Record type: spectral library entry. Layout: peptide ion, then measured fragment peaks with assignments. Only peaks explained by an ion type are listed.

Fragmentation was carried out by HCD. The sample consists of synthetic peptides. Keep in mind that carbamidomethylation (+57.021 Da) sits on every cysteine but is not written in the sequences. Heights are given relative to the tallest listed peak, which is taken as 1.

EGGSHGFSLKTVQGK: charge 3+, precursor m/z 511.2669
<110.071, 0.18> (imm. H)
<120.081, 0.10> (imm. F)
<129.102, 1.00> (y1-H2O)
<130.087, 0.13> (y1-NH3)
<147.113, 0.12> (y1)
<159.077, 0.03> (a2)
<169.061, 0.11> (b2-H2O)
<173.129, 0.15> (int(SL-CO))
<186.088, 0.05> (int(QG))
<186.124, 0.07> (y2-H2O)
<187.071, 0.04> (b2)
<195.090, 0.04> (int(HG))
<201.123, 0.08> (int(SL))
<204.134, 0.28> (y2)
<225.098, 0.04> (int(SH))
<228.134, 0.04> (int(VQ))
<314.182, 0.17> (y3-H2O)
<315.165, 0.27> (y3-NH3)
<322.193, 0.04> (y6-NH3²⁺)
<329.182, 0.04> (int(TVQ))
<330.706, 0.06> (y6²⁺)
<332.193, 0.22> (y3)
<339.141, 0.03> (int(GGSH))
<431.261, 0.20> (y4)
<450.174, 0.19> (b5-H2O)
<505.263, 0.07> (parent-H2O³⁺)
<505.597, 0.08> (parent-NH3³⁺)
<507.195, 0.22> (b6-H2O)
<514.294, 0.05> (y5-H2O)
<532.310, 0.45> (y5)
<542.267, 0.09> (b11-H2O²⁺)
<601.336, 0.06> (y11²⁺)
<642.393, 0.04> (y6-H2O)
<643.382, 0.03> (y6-NH3)
<654.263, 0.19> (b7-H2O)
<660.404, 0.18> (y6)
<701.877, 0.04> (y14²⁺)
<741.296, 0.22> (b8-H2O)
<759.307, 0.04> (b8)
<854.378, 0.09> (b9-H2O)
<860.523, 0.04> (y8)
How sure: 0.99